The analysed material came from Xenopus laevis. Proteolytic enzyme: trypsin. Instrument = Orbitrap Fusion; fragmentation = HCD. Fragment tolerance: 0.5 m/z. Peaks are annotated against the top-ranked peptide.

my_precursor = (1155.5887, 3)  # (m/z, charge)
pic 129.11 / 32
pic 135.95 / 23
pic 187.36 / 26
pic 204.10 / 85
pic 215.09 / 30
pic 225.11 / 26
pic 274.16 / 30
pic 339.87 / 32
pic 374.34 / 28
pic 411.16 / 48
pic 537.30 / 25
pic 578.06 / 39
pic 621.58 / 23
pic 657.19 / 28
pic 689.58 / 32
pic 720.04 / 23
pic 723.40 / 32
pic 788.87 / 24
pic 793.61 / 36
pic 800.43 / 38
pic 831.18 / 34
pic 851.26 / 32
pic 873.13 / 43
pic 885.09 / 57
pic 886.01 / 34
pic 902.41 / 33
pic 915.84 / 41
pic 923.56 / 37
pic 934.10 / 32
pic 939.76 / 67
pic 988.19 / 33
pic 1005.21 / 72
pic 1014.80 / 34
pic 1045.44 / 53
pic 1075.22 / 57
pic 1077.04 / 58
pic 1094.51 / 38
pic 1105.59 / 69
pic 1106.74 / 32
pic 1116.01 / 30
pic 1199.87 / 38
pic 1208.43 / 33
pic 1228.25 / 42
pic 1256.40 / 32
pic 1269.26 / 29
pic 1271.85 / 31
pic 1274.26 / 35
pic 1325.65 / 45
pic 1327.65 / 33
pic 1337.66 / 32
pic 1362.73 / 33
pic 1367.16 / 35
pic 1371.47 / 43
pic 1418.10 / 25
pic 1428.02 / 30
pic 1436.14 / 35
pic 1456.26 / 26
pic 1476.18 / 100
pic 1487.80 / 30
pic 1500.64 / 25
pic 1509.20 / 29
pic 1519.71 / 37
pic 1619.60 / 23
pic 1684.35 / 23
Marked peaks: y2 204.10 | y4 374.34 | y5 537.30 | y10 1105.59 | y25++ 1362.73 | y27++ 1476.18 | y28++ 1519.71 | y30+++ 1075.22 | b15++ 793.61 | b17++ 915.84 | b19++ 1045.44 | y1-H2O 129.11 | y17-H2O+++ 621.58 | y26-H2O++ 1418.10 | b2-NH3 225.11 | b7-H2O 723.40 | b11-H2O 1094.51 | immonium Y 135.95 | y10 M+1 1106.74
Ranked matches: {"QLSVSPQ(deam)NTVGVRCDEDKMAVTVQLDLYGIGK": "outside chance, 20%", "QLSVSPQNTVGVRCDEDKMAVTVQLDLYGIGK as its M+1 isotope": "outside chance, 10%", "Q(deam)LSVSPQNTVGVRCDEDKMAVTVQLDLYGIGK": "outside chance, 10%", "QLSVSPQN(deam)TVGVRCDEDKMAVTVQLDLYGIGK": "outside chance, 5%"}
Measured neutral mass: 3463.744 Da